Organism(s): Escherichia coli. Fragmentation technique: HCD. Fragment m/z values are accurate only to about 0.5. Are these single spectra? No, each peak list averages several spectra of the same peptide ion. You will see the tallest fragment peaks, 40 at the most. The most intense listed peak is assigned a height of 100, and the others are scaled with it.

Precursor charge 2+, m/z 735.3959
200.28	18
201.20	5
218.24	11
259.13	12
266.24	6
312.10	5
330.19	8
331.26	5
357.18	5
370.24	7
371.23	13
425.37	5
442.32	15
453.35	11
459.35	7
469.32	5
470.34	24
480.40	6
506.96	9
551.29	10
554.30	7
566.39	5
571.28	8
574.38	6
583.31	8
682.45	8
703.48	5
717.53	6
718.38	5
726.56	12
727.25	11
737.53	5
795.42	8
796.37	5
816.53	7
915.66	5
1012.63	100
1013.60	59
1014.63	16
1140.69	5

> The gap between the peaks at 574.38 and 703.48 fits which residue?
The gap comes to 129.10. The residue that fits is glutamate (E), residue mass 129.04.

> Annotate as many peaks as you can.
218.24 [y2], 331.26 [y3], 459.35 [y4], 574.38 [y5], 703.48 [y6], 816.53 [y7], 915.66 [y8], 1012.63 [y9], 506.96 [y9++], 1140.69 [y10], 259.13 [b2], 330.19 [b3], 200.28 [y2-H2O], 442.32 [y4-NH3], 312.10 [b3-H2O], 726.56 [precursor-H2O++], 727.25 [precursor-NH3++], 1013.60 [y9 13C]

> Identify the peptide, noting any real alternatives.
EEAKPVLEDQLAK
Match probability: 99%

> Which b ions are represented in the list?
b2 and b3.